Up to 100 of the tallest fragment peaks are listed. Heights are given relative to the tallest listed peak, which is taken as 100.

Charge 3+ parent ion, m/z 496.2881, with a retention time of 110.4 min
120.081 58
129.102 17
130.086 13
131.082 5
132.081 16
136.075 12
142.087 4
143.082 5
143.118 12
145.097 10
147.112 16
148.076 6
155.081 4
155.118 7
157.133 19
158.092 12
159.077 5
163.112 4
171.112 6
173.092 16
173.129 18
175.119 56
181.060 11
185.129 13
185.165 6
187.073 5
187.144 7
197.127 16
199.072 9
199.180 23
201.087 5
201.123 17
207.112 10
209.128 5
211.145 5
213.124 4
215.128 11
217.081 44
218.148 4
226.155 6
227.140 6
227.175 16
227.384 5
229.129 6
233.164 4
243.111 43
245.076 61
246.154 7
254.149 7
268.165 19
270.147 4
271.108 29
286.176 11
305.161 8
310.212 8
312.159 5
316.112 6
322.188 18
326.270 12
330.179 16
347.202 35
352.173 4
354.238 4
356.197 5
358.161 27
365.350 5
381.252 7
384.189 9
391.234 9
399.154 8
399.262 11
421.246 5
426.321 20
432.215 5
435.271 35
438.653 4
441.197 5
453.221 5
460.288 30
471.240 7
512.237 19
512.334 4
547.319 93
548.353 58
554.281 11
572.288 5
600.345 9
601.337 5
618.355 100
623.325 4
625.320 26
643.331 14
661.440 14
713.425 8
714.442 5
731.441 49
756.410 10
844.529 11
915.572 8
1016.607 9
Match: N[Deamidated]EILTAILASLTAR, 0.98
Mods: deamidation on N1
Chemical formula: C65H115N17O22
Monoisotopic mass: 1485.8403 Da
Matched intensity: 56%
Bond coverage: 12 of 13
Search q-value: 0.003
From protein: Alpha-ketoglutarate-dependent dioxygenase FTO (FTO, Q9C0B1)
Location: 432-445
Organism: Homo sapiens
Precursor neutral mass: 1485.842 Da
Order not fixed by the main ion series: N1-E2
Peaks accounted for:
m/z 618.355: y6+
m/z 547.319: y5+
m/z 245.076: b2+
m/z 175.119: y1+
m/z 731.441: y7+
m/z 217.081: a2+
m/z 347.202: y3+
m/z 460.288: y4+
m/z 358.161: b3+
m/z 625.320: b6-H2O+
m/z 199.180: int. IL-CO
m/z 268.165: int. LTA-H2O
m/z 157.133: int. AI-CO
m/z 173.129: int. SL-CO
m/z 201.123: int. SL
m/z 227.175: int. IL
m/z 330.179: y3-NH3+
m/z 173.092: int. TA
m/z 643.331: b6+
m/z 185.129: int. AI
m/z 158.092: y1-NH3+
m/z 286.176: int. LTA
m/z 554.281: b5-H2O+
m/z 399.262: int. ILTA
m/z 844.529: y8+
m/z 756.410: b7+
m/z 145.097: int. TA-CO
m/z 600.345: y6-H2O+
m/z 1016.607: y10+
m/z 915.572: y9+
m/z 713.425: y7-H2O+
m/z 471.240: b4+
m/z 246.154: y2+
m/z 229.129: y2-NH3+
m/z 572.288: b5+
m/z 159.077: int. AS
m/z 601.337: y6-NH3+
m/z 131.082: int. AS-CO
m/z 155.081: int. TA-H2O

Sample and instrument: The material is from Homo sapiens. Conditions of this sample: strain: HEK293T; material: cells; genotype: USP13 overexpression; medium: DMEM with 10% fetal bovine serum; time: 48 h after transfection. The digesting enzyme was trypsin. Spectra were acquired by HCD fragmentation; the instrument was Q Exactive.